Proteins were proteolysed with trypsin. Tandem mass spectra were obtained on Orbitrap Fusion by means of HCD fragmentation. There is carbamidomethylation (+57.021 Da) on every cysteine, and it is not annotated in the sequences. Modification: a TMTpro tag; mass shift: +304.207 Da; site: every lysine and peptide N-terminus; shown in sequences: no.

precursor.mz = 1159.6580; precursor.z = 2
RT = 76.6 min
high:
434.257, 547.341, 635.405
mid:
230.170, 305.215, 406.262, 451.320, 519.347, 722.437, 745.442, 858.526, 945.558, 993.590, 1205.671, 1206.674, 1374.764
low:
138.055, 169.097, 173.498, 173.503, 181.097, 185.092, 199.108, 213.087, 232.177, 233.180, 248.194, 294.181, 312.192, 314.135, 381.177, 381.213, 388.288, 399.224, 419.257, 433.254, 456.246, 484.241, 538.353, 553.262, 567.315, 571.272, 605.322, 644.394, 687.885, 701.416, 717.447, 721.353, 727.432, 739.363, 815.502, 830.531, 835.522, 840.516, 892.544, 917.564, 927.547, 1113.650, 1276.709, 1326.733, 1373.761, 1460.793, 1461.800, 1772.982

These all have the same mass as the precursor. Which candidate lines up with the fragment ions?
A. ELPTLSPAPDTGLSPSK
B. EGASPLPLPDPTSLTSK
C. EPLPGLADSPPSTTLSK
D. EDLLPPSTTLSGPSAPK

The answer is A, ELPTLSPAPDTGLSPSK. Count the b and y ions that match: 18 for A, 3 for B, 4 for C and 2 for D.

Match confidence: confident
Labelled peaks:
169.097,int PA
181.097,int PT-18
185.092,int SP
199.108,int PT
213.087,int PD
294.181,int LPT-18
305.215,tag ion
312.192,int LPT
314.135,int PDT
381.177,int PAPD
399.224,int PTLS
406.262,a1
434.257,b1
451.320,y1
484.241,int PDTGL
519.347,a2
538.353,y2
547.341,b2
567.315,int PTLSPA
571.272,int PDTGLS
635.405,y3
644.394,b3
717.447,a4
722.437,y4
727.432,b4-18
745.442,b4
830.531,a5
835.522,y5
840.516,b5-18
858.526,b5
892.544,y6
917.564,a6
927.547,b6-18
945.558,b6
993.590,y7
1113.650,b8
1205.671,y9
1206.674,y9 isotope
1276.709,y10
1373.761,y11
1374.764,y11 isotope
1460.793,y12
1461.800,y12 isotope